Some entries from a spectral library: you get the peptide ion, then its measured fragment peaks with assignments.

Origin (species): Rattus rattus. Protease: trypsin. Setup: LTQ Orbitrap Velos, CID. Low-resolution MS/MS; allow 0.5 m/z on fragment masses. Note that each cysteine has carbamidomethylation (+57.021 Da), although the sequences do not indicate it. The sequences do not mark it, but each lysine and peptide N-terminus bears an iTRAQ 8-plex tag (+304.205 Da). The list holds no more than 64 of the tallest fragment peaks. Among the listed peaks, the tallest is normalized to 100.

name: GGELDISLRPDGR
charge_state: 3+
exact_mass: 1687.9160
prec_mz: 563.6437
#Peak m/z,Intensity,Annotation
173.13,1,
201.21,3,
215.16,3,y2-17
219.24,1,
232.18,49,y2
233.13,5,
357.38,2,
362.42,3,b1
419.33,2,b2
434.40,2,
444.33,6,y4
448.56,3,
451.39,2,
457.44,56,y8^2
458.29,3,
470.49,1,
515.06,2,
520.44,2,
531.95,1,
535.31,1,
569.39,2,
571.51,4,y10^2
609.50,1,
610.46,1,
623.35,3,b9^2
624.13,2,
653.53,2,
661.43,2,b4
664.21,2,
664.84,1,
682.45,22,
683.48,9,
684.60,2,
693.09,27,
694.08,2,
696.47,2,y6-17
729.67,100,b11^2
730.47,11,
735.23,2,
736.10,4,
740.49,3,
755.18,2,
756.18,2,
758.29,2,
762.89,2,
763.89,2,
764.69,2,
765.59,2,
766.73,3,
771.12,2,
772.14,2,
773.17,4,
774.17,2,
775.42,4,
776.51,45,b5
777.48,12,b5 iso1
778.48,1,
783.49,4,y7-17
784.43,1,y7-17 iso1
889.67,1,
896.66,1,
910.52,1,
1153.63,6,
1154.60,2,
Reliability: 99%

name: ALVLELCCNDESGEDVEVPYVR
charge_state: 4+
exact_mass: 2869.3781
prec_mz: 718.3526
#Peak m/z,Intensity,Annotation
203.22,4,
215.14,6,
227.12,6,
229.14,15,
233.19,4,
239.22,3,
243.16,33,
244.41,11,
245.17,15,b2^2
247.33,7,
253.25,5,
257.19,4,y2-17
267.73,10,y4^2
274.24,4,y2
302.20,4,
347.02,4,
376.39,12,b1
389.20,3,
424.51,6,
437.26,3,y3
465.29,5,
489.38,14,b2
534.21,100,y4
535.24,28,y4 iso1
536.31,6,
560.47,5,a3
587.12,5,
588.37,35,b3
589.45,14,b3 iso1
616.63,4,
617.24,5,
618.18,3,
629.35,6,
633.40,30,y5
634.37,5,y5 iso1
655.41,3,
679.20,4,
732.42,4,
735.43,5,
762.45,60,y6
763.60,20,y6 iso1
764.54,8,
792.45,5,
804.44,5,y14^2
830.64,25,b5
831.66,14,b5 iso1
832.53,5,
846.45,5,
855.64,7,
861.65,4,y7
862.52,5,
907.31,3,
942.39,4,
943.63,17,b6
944.64,17,
975.52,3,
1036.26,4,
1056.59,3,
1067.42,3,
1103.69,16,b7
1122.57,3,
1166.63,3,
1181.38,4,
1405.69,3,
Reliability: 99%

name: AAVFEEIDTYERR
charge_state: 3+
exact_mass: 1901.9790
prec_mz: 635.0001
#Peak m/z,Intensity,Annotation
201.12,7,
331.30,12,y2
340.65,7,
362.88,82,y5^2
376.32,28,b1
406.30,6,
420.30,6,y6^2
434.38,8,
443.33,7,y3-17
447.35,31,b2
451.30,13,
476.93,22,y7^2
503.30,11,
518.28,9,
521.38,12,
532.45,10,y8-18^2
541.38,18,y8^2
546.35,47,b3
547.38,9,b3 iso1
563.31,6,
568.27,7,
576.20,8,
588.37,9,
606.37,19,
665.43,7,a4
691.71,7,
693.49,24,b4
707.55,17,
724.46,26,y5
725.40,8,y5 iso1
764.57,28,y12^2
776.70,15,
779.43,6,
790.86,8,
791.70,7,
800.17,100,
801.02,12,
804.51,9,b5-18
808.83,8,
822.48,49,b5
823.47,13,b5 iso1
841.84,10,
842.91,13,
843.64,7,
865.04,9,b12^2
865.80,7,
870.34,9,
871.30,9,
872.24,9,
873.30,7,
874.31,9,
878.28,11,
879.21,14,
880.23,18,
881.27,23,
882.27,8,
935.58,8,
951.57,29,b6
952.58,17,
1064.60,13,b7 or y8-17
1179.65,35,b8
1180.65,14,b8 iso1
1572.75,9,b11
1573.77,8,b11 iso1
Reliability: 99%

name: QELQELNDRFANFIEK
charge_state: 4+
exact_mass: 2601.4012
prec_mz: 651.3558
#Peak m/z,Intensity,Annotation
201.20,1,
219.24,1,
233.22,1,
258.25,2,
281.95,2,
290.69,2,
305.42,1,
338.42,1,
347.57,2,
388.54,1,
433.37,4,
450.48,2,
451.42,29,y1
452.41,4,y1 iso1
466.95,5,
495.92,3,
535.76,1,
550.48,2,
562.40,21,b2
563.39,4,
579.49,6,
580.42,100,y2
581.44,23,y2 iso1
582.52,5,
588.46,4,
600.22,1,
601.27,1,
622.44,2,
660.38,2,
665.78,2,
669.59,2,
675.42,18,b3
676.52,1,b3 iso1
693.55,13,y3
694.51,3,y3 iso1
712.55,2,
716.17,5,b9^2
718.49,7,
766.98,2,
779.43,3,y10^2
780.21,3,
789.76,6,b10^2
790.61,1,
803.58,2,
825.26,13,b11^2
826.15,2,
836.39,1,
865.50,2,
873.62,2,
882.31,52,b12^2
883.13,11,
900.34,1,
901.24,1,
932.57,4,b5
933.65,2,b5 iso1
946.99,1,
947.78,2,
955.84,77,b13^2
956.69,24,
978.68,2,
1012.32,9,b14^2 or y14-18^2
1013.07,2,
1077.26,1,
1107.58,2,
Reliability: 99%